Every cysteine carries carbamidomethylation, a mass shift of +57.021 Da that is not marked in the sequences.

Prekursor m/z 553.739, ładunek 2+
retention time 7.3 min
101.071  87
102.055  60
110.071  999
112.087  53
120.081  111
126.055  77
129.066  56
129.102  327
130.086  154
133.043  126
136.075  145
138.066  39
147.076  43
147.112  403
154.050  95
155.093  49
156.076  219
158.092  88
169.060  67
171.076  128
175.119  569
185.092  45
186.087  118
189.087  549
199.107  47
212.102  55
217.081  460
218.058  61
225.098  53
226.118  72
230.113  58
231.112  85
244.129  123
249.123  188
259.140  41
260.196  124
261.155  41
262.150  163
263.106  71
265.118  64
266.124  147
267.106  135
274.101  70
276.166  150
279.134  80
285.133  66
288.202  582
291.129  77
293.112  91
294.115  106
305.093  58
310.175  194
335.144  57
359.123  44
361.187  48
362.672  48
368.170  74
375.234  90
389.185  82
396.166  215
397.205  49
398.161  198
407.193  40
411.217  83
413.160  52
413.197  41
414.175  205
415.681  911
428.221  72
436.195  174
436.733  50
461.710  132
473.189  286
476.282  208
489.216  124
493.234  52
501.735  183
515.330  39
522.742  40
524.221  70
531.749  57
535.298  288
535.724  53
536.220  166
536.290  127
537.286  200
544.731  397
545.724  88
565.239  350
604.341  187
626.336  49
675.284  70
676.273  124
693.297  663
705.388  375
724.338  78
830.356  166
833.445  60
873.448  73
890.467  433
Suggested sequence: EFHQETCR
Chance of being right: 99%
Mods: only the fixed ones | Formula: C45H67N15O16S | Calculated mass: 1105.4611 Da
Ion assignments:
| m/z | ion |
|---|---|
| 110.071 | imm(H) |
| 415.681 | y6²⁺ |
| 693.297 | y5 |
| 175.119 | y1 |
| 544.731 | precursor-H2O²⁺ |
| 565.239 | y4 |
| 396.166 | b3-H2O |
| 414.175 | b3 |
| 249.123 | a2 |
| 436.195 | y3 |
| 830.356 | y6 |
| 133.043 | imm(C(cam)) |
| 489.216 | y7²⁺ |
| 676.273 | y5-NH3 |
| 120.081 | imm(F) |
| 158.092 | y1-NH3 |
| 101.071 | imm(Q) |
| 263.106 | b4-NH3²⁺ |
| 675.284 | y5-H2O |
| 524.221 | b4-H2O |
| 102.055 | a1 |
| 112.087 | imm(R-NH3) |

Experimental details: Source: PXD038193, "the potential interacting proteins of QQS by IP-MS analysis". The biological source of the sample is Arabidopsis thaliana. Sample details: material: anthers; time: flower stage 12-15; genotype: QQS overexpression (35S:QQS-GFP); extract: anti-GFP immunoprecipitation. Protein digestion was performed with trypsin. Precursors were fragmented using HCD; instrument: LTQ.